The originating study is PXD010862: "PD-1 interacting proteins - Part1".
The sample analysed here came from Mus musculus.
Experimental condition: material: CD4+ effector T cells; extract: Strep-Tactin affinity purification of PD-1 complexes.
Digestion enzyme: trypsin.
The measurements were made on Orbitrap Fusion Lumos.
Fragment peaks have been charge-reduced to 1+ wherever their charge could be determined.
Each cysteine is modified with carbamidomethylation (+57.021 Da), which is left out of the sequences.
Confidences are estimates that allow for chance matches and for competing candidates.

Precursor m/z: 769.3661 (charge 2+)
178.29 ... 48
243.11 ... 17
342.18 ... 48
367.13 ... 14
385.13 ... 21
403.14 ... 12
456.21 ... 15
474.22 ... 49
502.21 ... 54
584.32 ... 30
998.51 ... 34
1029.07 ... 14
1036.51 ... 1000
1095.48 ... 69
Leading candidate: EESGVPGPNSPPTNR (0.60)
Precursor neutral mass: 1536.718 Da
Peak annotations:
y10	1036.51
b5	502.21
a5	474.22
y5	584.32
b4-18	385.13
b4	403.14